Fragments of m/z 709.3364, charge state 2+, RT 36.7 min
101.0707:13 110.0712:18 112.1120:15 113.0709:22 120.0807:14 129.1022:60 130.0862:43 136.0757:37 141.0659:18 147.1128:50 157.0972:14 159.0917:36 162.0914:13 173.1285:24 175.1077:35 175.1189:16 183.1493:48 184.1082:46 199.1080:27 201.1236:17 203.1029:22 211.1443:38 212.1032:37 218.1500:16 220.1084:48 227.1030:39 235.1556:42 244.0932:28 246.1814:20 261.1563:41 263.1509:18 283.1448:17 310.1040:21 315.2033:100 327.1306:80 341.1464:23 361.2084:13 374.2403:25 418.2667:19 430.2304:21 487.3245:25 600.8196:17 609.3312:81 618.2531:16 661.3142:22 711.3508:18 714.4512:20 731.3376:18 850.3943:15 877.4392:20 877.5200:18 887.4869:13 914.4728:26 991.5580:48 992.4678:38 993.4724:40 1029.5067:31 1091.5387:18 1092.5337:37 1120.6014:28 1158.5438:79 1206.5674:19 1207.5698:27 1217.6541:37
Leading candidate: [+26.0157]-NADVDGNYLDPAK - probable, 85% or another sequence or form - unlikely, 15%
Calculated monoisotopic mass: 1416.6521 Da
Precursor mass error: +4.3 ppm
Share of listed intensity explained: 38%
Neutral mass: 1416.658 Da
Matched peaks:
a1	113.0709
y1-H2O	129.1022
y1-NH3	130.0862
Imm-Y	136.0757
b1	141.0659
y1	147.1128
a2	184.1082
y2-NH3	201.1236
b2	212.1032
y2	218.1500
b3-NH3	310.1040
y3	315.2033
b3	327.1306
y4	430.2304
y8	877.4392
y9	992.4678
y9 isotope	993.4724
y10	1091.5387
y11	1206.5674
y11 isotope	1207.5698

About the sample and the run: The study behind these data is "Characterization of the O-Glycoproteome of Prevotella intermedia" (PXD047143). The specimen is from Prevotella intermedia ATCC 25611 = DSM 20706. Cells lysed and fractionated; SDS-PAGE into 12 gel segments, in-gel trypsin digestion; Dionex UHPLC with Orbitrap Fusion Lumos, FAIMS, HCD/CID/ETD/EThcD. The digesting enzyme was trypsin. For these measurements the instrument was Orbitrap Fusion Lumos.